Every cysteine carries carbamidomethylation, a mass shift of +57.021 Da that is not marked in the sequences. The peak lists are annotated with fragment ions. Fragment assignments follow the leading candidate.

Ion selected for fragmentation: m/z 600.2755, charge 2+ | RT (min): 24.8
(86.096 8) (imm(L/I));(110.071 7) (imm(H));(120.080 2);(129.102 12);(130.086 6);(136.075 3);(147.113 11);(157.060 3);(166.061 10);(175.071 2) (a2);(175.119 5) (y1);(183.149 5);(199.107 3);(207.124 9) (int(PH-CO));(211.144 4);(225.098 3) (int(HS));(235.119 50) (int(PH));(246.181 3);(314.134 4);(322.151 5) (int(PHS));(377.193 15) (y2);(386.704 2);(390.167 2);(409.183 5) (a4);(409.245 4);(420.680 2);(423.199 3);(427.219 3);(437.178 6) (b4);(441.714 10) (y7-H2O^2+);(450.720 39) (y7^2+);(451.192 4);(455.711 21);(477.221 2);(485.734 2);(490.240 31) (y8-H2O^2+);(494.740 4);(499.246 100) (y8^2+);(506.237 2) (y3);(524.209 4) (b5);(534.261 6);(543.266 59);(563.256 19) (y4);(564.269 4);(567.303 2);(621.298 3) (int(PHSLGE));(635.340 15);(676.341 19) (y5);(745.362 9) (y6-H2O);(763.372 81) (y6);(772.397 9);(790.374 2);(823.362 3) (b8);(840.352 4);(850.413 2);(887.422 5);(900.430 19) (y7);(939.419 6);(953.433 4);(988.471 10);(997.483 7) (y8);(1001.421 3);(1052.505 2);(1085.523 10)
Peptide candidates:
- SDPHSLGEW[Oxidation]R: 90%
Modified residues: oxidation on W9
Chemical formula: C51H74N16O18
Calculated mass: 1198.5367 Da
Share of listed intensity explained: 64%
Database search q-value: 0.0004
Precursor neutral mass: 1198.536 Da
Residues whose order the peaks leave open: S1-D2

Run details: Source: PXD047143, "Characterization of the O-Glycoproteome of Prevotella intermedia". Sample organism: Prevotella intermedia ATCC 25611 = DSM 20706. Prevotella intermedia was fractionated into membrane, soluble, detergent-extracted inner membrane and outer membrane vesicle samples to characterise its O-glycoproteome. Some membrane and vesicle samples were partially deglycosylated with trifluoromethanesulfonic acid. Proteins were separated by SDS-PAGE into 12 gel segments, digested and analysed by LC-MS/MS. Cleaved with trypsin. Source instrument: Orbitrap Fusion Lumos.